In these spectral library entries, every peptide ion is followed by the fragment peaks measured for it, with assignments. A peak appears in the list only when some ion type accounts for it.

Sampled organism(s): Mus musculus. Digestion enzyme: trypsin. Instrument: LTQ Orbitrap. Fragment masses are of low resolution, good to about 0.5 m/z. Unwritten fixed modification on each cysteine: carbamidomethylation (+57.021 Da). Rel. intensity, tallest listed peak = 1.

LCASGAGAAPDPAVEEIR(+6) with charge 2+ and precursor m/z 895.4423
552.35 <0.070> "y4";
560.31 <0.017> "b6";
651.48 <0.030> "y5";
670.41 <0.157> "b8-18";
671.41 <0.028> "b8-18 M+1";
688.37 <0.080> "b8";
723.39 <0.066> "y15(2+)";
741.42 <0.349> "b9-18";
742.37 <0.117> "b9-18 M+1";
759.29 <0.260> "b9 or y16(2+)";
819.53 <0.261> "y7";
820.68 <0.079> "y7 M+1";
971.49 <0.060> "b11";
972.45 <0.021> "b11 M+1";
1031.50 <1.000> "y9";
1032.54 <0.349> "y9 M+1";
1102.65 <0.385> "y10";
1103.56 <0.145> "y10 M+1";
1173.69 <0.064> "y11";
1174.80 <0.024> "y11 M+1";
1230.71 <0.175> "y12";
1231.77 <0.074> "y12 M+1";
1301.70 <0.030> "y13";
1302.70 <0.017> "y13 M+1";
1358.77 <0.030> "y14";
1609.80 <0.029> "b17"
Confidence: 0.99

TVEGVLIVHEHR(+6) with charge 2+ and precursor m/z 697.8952
318.17 <0.298> "y2";
533.48 <0.354> "y9(2+)";
581.52 <0.291> "b6-18";
584.38 <0.792> "y4";
598.01 <0.667> "y10(2+)";
683.52 <0.858> "y5";
688.88 <0.812> "p-18(2+)";
796.67 <0.616> "y6";
909.60 <1.000> "y7";
910.61 <0.125> "y7 M+1";
948.71 <0.224> "b9";
949.74 <0.131> "b9 M+1";
1008.75 <0.097> "y8";
1065.76 <0.151> "y9";
1077.70 <0.411> "b10";
1194.82 <0.157> "y10";
1214.75 <0.190> "b11"
Confidence: 0.99

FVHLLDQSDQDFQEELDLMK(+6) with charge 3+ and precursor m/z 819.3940
497.48 <0.119> "b4";
512.48 <0.256> "y4";
579.99 <0.150> "y9(2+)";
592.66 <0.141> "b10(2+)";
610.50 <0.126> "b5";
625.57 <0.121> "y5";
649.82 <0.138> "b11(2+)";
701.53 <0.118> "y11(2+)";
723.64 <0.359> "b12(2+)";
754.47 <0.384> "y6";
755.51 <0.163> "y6 M+1";
787.66 <0.537> "b13(2+)";
802.50 <1.000> "y13(2+)";
865.54 <0.173> "y7-18";
866.62 <0.224> "y14(2+) or y7-17";
883.47 <0.561> "y7";
884.54 <0.222> "y7 M+1";
972.94 <0.355> "b16(2+)";
1011.70 <0.358> "y8";
1012.62 <0.193> "y8 M+1";
1030.95 <0.238> "b17(2+)";
1087.06 <0.250> "b18(2+)";
1152.97 <0.833> "b19(2+)";
1158.67 <0.131> "y9";
1298.58 <0.135> "b11";
1299.58 <0.120> "b11 M+1"
Confidence: 0.99

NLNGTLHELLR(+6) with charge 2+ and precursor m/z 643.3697
211.15 <0.021> "b2-17";
228.23 <0.026> "b2";
294.41 <0.028> "y2";
407.38 <0.050> "y3";
472.92 <0.036> "y8(2+)";
529.84 <0.361> "y9(2+)";
536.47 <0.106> "y4";
586.47 <0.079> "y10(2+)";
595.46 <0.022> "b6-18";
634.78 <1.000> "p-18(2+)";
673.46 <0.221> "y5";
750.46 <0.038> "b7";
786.53 <0.113> "y6";
879.61 <0.035> "b8";
887.54 <0.059> "y7";
944.57 <0.220> "y8";
945.59 <0.025> "y8 M+1";
992.61 <0.041> "b9";
1058.61 <0.248> "y9";
1059.52 <0.038> "y9 M+1";
1088.62 <0.022> "b10-17";
1105.65 <0.062> "b10"
Confidence: 0.99